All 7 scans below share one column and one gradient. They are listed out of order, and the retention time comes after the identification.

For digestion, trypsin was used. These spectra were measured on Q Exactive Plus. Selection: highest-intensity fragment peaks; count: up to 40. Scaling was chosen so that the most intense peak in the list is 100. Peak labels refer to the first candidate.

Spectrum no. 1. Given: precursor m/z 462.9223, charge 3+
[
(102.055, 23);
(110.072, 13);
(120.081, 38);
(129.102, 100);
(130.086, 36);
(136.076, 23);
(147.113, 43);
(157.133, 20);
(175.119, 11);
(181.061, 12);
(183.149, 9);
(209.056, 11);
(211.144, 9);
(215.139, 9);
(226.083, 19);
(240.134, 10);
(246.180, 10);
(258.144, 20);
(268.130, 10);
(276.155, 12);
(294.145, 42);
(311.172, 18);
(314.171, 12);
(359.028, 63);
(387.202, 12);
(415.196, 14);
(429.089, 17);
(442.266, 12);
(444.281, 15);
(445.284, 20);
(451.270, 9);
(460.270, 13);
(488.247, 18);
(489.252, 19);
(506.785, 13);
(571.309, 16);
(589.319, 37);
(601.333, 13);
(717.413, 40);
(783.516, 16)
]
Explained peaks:
- a1, 102.055
- y1-H2O, 129.102
- y1-NH3, 130.086
- y1, 147.113
- b2-H2O, 226.083
- y2-H2O, 258.144
- y2, 276.155
- int IEA, 314.171
- y4-H2O, 442.266
- y8²⁺, 451.270
- y9-H2O²⁺, 506.785
- y5-H2O, 571.309
- y5, 589.319
- y6, 717.413
Proposed sequence: ENIEAIKEAIEK
Confidence in the match: 0.99
Retention time: 85.1 min

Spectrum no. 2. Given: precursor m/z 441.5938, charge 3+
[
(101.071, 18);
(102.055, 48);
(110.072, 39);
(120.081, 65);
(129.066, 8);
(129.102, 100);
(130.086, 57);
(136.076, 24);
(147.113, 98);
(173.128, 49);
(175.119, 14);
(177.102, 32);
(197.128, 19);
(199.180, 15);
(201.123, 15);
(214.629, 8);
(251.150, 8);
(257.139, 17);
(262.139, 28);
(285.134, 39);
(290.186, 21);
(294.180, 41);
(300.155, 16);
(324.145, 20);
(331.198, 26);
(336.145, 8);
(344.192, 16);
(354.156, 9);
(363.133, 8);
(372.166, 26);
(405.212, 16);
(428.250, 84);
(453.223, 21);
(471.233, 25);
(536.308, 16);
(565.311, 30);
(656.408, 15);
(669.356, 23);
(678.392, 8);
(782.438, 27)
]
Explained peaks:
- y1-H2O, 129.102
- y1-NH3, 130.086
- y1, 147.113
- y4²⁺, 214.629
- y3, 331.198
- b3, 344.192
- y4, 428.250
- b10-H2O²⁺, 536.308
- b6, 669.356
- b7, 782.438
Proposed sequence: KTNPLDLLPPSK
Confidence in the match: 0.99
Retention time: 91.0 min

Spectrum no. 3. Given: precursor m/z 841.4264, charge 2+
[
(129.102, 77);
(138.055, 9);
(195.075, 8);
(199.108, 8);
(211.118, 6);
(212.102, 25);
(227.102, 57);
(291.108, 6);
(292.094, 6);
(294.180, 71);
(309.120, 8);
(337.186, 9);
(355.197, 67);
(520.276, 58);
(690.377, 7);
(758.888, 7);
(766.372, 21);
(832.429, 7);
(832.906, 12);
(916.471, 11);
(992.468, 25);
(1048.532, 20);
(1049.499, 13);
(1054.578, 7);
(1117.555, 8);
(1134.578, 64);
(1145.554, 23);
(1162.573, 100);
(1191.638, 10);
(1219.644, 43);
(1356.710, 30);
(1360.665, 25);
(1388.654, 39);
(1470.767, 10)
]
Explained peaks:
- b2-NH3, 195.075
- int PE-CO, 199.108
- b2, 212.102
- int PE, 227.102
- y2, 294.180
- b3-NH3, 309.120
- int PEK-H2O, 337.186
- int PEK, 355.197
- y4, 520.276
- y6, 690.377
- b13²⁺, 758.888
- b6, 766.372
- precursor-H2O²⁺, 832.429
- precursor-NH3²⁺, 832.906
- y8, 916.471
- b8, 992.468
- b9, 1049.499
- y9-H2O, 1054.578
- a10, 1134.578
- b10-NH3, 1145.554
- b10, 1162.573
- y10, 1219.644
- y11, 1356.710
- a12, 1360.665
- b12, 1388.654
- y12, 1470.767
Proposed sequence: NPNHFRPEGLPEKF
Confidence in the match: 0.99
Retention time: 80.1 min

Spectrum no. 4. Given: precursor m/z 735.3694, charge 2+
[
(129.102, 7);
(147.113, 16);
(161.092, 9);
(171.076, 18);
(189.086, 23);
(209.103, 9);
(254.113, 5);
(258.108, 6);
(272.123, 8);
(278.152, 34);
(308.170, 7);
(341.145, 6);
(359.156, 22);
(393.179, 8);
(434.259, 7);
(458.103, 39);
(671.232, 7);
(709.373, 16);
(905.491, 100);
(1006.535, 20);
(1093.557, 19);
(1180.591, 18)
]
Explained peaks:
- y1-H2O, 129.102
- y1, 147.113
- a2, 161.092
- b2-H2O, 171.076
- b2, 189.086
- b3-H2O, 272.123
- b4-H2O, 359.156
- y4, 434.259
- y7, 709.373
- y9, 905.491
- y10, 1006.535
- y11, 1093.557
- y12, 1180.591
Proposed sequence: TSTSSTPVSSTSLSK
Confidence in the match: 0.99
Retention time: 43.4 min

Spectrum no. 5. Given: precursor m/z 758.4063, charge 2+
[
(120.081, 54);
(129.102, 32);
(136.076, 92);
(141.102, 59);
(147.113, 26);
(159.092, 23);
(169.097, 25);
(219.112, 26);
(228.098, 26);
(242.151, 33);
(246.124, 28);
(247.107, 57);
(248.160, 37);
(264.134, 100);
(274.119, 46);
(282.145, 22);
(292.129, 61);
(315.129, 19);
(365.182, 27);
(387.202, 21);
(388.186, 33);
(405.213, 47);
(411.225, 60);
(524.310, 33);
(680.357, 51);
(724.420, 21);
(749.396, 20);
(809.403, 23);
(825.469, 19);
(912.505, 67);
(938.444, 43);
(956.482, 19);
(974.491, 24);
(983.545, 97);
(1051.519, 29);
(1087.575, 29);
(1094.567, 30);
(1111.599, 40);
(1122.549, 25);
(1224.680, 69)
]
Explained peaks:
- y1-H2O, 129.102
- Imm-Y, 136.076
- y1, 147.113
- int LQ, 242.151
- y2, 248.160
- a2, 264.134
- b2-H2O, 274.119
- b2, 292.129
- b3-H2O, 387.202
- b3-NH3, 388.186
- b3, 405.213
- y3, 411.225
- y4, 524.310
- y6, 724.420
- precursor-H2O²⁺, 749.396
- y7, 825.469
- y8, 912.505
- b9-H2O, 974.491
- y9, 983.545
- b10-H2O, 1087.575
- y10-NH3, 1094.567
- y10, 1111.599
- y11, 1224.680
Proposed sequence: QYLQASTSLLYTK
Confidence in the match: 0.99
Retention time: 100.3 min

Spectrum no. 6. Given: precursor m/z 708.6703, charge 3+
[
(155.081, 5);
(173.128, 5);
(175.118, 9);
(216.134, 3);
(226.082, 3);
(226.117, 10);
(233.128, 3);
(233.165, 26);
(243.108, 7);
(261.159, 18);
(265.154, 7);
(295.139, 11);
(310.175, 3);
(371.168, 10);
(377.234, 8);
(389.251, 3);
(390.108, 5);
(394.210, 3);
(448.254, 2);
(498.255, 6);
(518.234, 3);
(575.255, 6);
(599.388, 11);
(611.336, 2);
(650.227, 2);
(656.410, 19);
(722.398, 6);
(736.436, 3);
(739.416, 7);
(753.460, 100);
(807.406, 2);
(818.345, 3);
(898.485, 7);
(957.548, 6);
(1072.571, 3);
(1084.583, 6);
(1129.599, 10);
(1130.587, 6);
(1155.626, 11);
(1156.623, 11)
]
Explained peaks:
- int GP, 155.081
- y1, 175.118
- b2-NH3, 226.082
- b2, 243.108
- b3, 371.168
- y7²⁺, 377.234
- y3, 389.251
- int C(+57.02)GDG, 390.108
- b4, 518.234
- b5, 575.255
- y5, 599.388
- int PYC(+57.02)GDG, 650.227
- y6, 656.410
- y7-NH3, 736.436
- y7, 753.460
- b7-NH3, 818.345
- y9, 957.548
- y10, 1072.571
- y11, 1129.599
Proposed sequence: NQQFGPYC(+57.02)GDGFPGPLTIR
Confidence in the match: 0.99
Retention time: 133.5 min

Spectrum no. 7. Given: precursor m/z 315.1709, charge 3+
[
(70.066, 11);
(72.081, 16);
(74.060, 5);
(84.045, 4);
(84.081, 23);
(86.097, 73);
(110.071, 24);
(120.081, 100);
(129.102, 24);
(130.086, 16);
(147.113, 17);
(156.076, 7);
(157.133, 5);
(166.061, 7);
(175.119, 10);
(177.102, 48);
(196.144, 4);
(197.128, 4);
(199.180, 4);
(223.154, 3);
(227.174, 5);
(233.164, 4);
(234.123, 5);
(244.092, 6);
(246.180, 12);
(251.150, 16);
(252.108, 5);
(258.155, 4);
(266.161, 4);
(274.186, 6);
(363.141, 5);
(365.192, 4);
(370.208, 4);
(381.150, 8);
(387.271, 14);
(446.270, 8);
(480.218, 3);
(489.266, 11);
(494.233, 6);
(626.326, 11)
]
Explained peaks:
- Imm-V, 72.081
- y1²⁺, 74.060
- Imm-E-H2O, 84.045
- Imm-K-NH3, 84.081
- Imm-L/I, 86.097
- Imm-H, 110.071
- Imm-F, 120.081
- y1-H2O, 129.102
- y1-NH3, 130.086
- y1, 147.113
- a2, 177.102
- int LH-CO, 223.154
- int NE, 244.092
- y2, 246.180
- int LH, 251.150
- int HN, 252.108
- int HNE-H2O, 363.141
- int LHN, 365.192
- y6²⁺, 370.208
- int HNE, 381.150
- int HNEV, 480.218
- y4, 489.266
- int LHNE, 494.233
- y5, 626.326
Proposed sequence: GFLHNEVK
Confidence in the match: 0.98
Retention time: 43.8 min